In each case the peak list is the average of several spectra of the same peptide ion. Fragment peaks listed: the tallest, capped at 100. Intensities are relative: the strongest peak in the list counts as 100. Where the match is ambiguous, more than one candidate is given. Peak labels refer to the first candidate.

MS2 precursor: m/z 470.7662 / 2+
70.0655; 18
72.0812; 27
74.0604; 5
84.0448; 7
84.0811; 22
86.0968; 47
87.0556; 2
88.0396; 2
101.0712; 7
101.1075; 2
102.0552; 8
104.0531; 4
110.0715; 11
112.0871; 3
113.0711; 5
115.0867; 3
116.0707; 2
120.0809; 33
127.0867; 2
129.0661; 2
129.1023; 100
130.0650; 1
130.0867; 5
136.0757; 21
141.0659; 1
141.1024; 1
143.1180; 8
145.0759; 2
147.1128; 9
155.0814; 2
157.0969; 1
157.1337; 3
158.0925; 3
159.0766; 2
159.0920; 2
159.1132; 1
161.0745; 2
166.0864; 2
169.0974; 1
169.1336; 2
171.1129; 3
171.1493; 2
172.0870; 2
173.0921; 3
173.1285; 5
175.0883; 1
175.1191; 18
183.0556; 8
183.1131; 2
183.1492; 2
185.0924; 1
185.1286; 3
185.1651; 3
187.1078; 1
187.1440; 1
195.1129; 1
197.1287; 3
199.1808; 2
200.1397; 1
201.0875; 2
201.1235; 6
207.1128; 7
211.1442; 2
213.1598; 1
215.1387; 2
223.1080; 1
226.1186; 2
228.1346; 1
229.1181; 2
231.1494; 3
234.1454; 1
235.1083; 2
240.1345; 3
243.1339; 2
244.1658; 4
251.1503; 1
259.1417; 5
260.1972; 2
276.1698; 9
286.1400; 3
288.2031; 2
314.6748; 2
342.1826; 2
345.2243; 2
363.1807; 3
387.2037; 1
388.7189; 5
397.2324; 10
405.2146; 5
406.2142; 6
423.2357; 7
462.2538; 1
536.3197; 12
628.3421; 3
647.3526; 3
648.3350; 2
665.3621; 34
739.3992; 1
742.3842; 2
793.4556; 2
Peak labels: y1 +R 175.1191; y3 +FT 423.2357; y4 +I 536.3197; y6 +KE 793.4556; y6^2+ 397.2324; b2 +FK 276.1698; b3 +E 405.2146; b5 +IF 665.3621; y1-NH3 158.0925; y6-NH3^2+ 388.7189; b2-NH3 259.1417; b3-H2O 387.2037; b5-H2O 647.3526; b5-NH3 648.3350; precursor-NH3^2+ 462.2538; imm(T) 74.0604; imm(E-H2O) 84.0448; imm(K-NH3) 84.0811; imm(L/I) 86.0968; imm(K) 101.1075; imm(E) 102.0552; imm(R-NH3) 112.0871; imm(F) 120.0809
Sequence: FKEIFTR, firm
PTMs: none
Chemical formula: C45H69N11O11
Matched intensity: 40%
Backbone bonds with an ion: 6 of 6
Source protein: Magnesium-transporting ATPase, P-type 1 (mgtA, P0ABB8)
Location: 2-8
Organism: Escherichia coli
Residues the ladder does not order: none

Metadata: Taxon: Escherichia coli. Fragmentation mode: HCD.